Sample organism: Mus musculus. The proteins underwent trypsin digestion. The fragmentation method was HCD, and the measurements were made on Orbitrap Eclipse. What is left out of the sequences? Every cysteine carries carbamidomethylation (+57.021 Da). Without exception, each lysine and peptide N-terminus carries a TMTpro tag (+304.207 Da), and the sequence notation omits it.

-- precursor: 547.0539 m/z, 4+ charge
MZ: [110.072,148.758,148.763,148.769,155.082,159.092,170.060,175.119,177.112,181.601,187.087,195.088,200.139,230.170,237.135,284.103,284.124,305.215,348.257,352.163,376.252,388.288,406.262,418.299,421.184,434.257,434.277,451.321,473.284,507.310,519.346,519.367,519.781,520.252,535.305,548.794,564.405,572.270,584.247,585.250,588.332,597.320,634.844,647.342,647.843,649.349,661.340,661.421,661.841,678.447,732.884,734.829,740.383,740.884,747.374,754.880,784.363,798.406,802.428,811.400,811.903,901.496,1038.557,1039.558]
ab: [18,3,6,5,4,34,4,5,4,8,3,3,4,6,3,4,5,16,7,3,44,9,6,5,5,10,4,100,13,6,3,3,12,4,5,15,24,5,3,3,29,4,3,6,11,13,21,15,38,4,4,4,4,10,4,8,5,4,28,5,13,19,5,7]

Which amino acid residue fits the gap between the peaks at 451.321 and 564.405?
A difference of 113.084 is observed; it matches leucine or isoleucine (L/I), residue mass 113.084.

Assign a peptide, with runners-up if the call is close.
APDVDVHGPEWNLK (0.99)

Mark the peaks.
451.321: y1; 376.252: b1; 159.092: Imm-W; 588.332: b3; 802.428: b5; 564.405: y2; 661.340: b10(2+); 901.496: b6; 110.072: Imm-H; 305.215: cleaved tag; 661.421: y3-NH3; 519.781: b7(2+); 348.257: a1; 1038.557: b7; 421.184: int HGPE; 284.124: int GPE; 811.400: b12(2+); 678.447: y3; 155.082: int GP; 352.163: int DVH; 237.135: int VH; 195.088: int HG

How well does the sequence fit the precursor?
The calculated m/z equals 547.0529; accordingly, the error equals +1.8 ppm.

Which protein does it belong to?
AHNAK nucleoprotein (Ahnak, E9Q616), residues 3188 to 3201.

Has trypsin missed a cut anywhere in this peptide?
No missed sites.

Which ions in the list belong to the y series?
y1, y2 and y3.